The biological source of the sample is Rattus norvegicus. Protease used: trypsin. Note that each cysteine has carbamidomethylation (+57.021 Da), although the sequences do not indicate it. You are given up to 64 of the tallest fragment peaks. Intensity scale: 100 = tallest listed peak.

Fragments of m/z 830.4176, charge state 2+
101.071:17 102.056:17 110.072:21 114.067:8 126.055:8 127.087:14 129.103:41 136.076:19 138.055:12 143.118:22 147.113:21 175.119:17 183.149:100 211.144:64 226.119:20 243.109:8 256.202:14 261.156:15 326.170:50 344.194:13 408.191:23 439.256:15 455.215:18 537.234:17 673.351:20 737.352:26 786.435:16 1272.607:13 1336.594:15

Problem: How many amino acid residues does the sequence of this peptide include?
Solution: The peptide is 14 residues long.

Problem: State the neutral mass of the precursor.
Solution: The calculation (m/z − 1.00728) × 2 returns 1658.821 Da.

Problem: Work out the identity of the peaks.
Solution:
147.11 → y1
261.16 → y2
408.19 → y3
537.23 → y4
737.35 → y6
211.14 → b2
439.26 → b4
129.10 → y1-H2O
344.19 → y3-CH4SO
673.35 → y6-CH4SO
786.44 → y7-CH4SO
1272.61 → y11-CH4SO
183.15 → a2
243.11 → internal-NQ
326.17 → internal-PID
455.22 → internal-PIDE
101.07 → immonium Q
102.06 → immonium E

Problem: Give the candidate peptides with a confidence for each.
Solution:
- LPIDENQLSLEM[Oxidation]NK - confident, 99%

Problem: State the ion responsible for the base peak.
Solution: m/z 183.149 is a2: the first 2 residues (LP), charge 1+, minus CO.

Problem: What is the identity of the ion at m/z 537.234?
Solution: The peak at m/z 537.234 is assigned to y4, which represents the last 4 residues (EMNK), charge 1+.